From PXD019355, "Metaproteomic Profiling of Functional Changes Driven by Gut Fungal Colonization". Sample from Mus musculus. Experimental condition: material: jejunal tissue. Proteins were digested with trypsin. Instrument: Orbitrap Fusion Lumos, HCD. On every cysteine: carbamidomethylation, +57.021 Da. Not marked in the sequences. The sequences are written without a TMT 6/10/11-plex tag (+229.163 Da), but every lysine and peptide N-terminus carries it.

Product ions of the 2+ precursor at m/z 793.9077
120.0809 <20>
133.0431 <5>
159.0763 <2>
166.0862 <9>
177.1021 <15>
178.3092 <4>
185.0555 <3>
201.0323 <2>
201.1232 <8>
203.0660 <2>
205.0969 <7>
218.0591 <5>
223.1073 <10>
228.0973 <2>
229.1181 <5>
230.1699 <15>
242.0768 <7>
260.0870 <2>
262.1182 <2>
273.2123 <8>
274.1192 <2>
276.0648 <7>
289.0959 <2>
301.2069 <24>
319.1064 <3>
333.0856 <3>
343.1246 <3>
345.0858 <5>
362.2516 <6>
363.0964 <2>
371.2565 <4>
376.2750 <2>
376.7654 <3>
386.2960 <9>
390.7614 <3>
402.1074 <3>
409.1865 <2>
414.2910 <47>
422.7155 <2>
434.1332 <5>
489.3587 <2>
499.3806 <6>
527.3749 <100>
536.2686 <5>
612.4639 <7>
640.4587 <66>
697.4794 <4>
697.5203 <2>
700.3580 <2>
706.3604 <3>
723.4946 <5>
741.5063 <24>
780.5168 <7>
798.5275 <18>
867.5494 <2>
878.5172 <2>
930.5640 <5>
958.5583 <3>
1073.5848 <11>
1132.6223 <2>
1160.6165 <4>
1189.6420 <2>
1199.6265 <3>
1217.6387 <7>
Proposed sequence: AILITGCDSGFGF (confidence 99%)
Explained intensity: 84%
Protein: D-beta-hydroxybutyrate dehydrogenase, mitochondrial (Bdh1, Q80XN0)
Residues: 57-69
Precursor neutral mass: 1585.801 Da
What each peak is: 120.0809 -> imm F | 133.0431 -> imm C(cam) | 159.0763 -> internal-TG | 166.0862 -> y1+ | 185.0555 -> internal-DS-H2O | 203.0660 -> internal-DS | 205.0969 -> y2-H2O+ | 218.0591 -> internal-GC | 223.1073 -> y2+ | 230.1699 -> intact tag | 242.0768 -> internal-DSG-H2O | 260.0870 -> internal-DSG | 262.1182 -> internal-GFG | 273.2123 -> a1+ | 276.0648 -> internal-CD | 301.2069 -> b1+ | 319.1064 -> internal-TGC | 333.0856 -> internal-GCD | 345.0858 -> internal-CDS-H2O | 363.0964 -> internal-CDS | 386.2960 -> a2+ | 409.1865 -> y4-H2O+ | 414.2910 -> b2+ | 434.1332 -> internal-TGCD | 499.3806 -> a3+ | 527.3749 -> b3+ | 612.4639 -> a4+ | 640.4587 -> b4+ | 723.4946 -> b5-H2O+ | 741.5063 -> b5+ | 780.5168 -> b6-H2O+ | 798.5275 -> b6+ | 930.5640 -> a7+ | 958.5583 -> b7+ | 1073.5848 -> b8+ | 1132.6223 -> a9+ | 1160.6165 -> b9+ | 1189.6420 -> a10+ | 1199.6265 -> b10-H2O+ | 1217.6387 -> b10+